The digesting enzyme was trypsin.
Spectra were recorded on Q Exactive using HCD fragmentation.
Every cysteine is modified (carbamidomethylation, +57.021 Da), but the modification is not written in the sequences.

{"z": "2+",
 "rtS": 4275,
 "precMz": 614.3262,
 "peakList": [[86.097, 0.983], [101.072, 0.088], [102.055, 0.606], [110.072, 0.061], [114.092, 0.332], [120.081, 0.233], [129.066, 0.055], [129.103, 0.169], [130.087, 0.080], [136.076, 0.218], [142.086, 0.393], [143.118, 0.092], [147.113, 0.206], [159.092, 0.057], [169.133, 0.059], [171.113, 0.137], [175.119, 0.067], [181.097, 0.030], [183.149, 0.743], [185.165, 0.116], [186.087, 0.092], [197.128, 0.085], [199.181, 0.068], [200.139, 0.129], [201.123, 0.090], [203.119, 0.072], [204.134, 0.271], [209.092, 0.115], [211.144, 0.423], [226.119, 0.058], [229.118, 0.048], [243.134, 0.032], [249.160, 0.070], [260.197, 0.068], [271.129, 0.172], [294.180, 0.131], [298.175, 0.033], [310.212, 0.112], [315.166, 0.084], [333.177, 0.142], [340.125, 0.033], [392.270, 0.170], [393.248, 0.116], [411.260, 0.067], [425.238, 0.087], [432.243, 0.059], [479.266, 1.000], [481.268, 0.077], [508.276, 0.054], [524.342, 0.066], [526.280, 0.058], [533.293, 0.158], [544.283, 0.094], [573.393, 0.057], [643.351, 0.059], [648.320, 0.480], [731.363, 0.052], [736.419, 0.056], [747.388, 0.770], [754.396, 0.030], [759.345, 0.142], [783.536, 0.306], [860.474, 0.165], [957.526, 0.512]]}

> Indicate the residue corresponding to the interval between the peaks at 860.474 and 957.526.
The residue matching the gap of 97.052 is proline (P), residue mass 97.053.

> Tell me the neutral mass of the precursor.
(m/z − 1.00728) × 2 = 1226.638 Da.

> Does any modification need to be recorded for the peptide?
Affirmative: acetylation on the N-terminus.

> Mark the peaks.
147.113  y1
204.134  y2
333.177  y3
432.243  y4
533.293  y5
648.320  y6
747.388  y7
860.474  y8
957.526  y9
479.266  y9++
142.086  b1
271.129  b2
481.268  b4
129.103  y1-H2O
130.087  y1-NH3
315.166  y3-H2O
114.092  a1
243.134  a2
183.149  int. PI-CO
201.123  int. TV
211.144  int. PI
229.118  int. VE
310.212  int. PIV
425.238  int. PIVD
86.097  Imm-L/I
102.055  Imm-E

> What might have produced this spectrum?
1. [+42.0106]-VEPIVDTVEGK (prob. 99%)

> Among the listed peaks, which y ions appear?
y1, y2, y3, y4, y5, y6, y7, y8 and y9.

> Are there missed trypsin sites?
No, none.

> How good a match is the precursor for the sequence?
Theoretical m/z = 614.3270, thus error = -1.3 ppm.

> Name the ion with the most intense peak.
It is y9++ at m/z 479.266: the last 9 residues (PIVDTVEGK), charge 2+.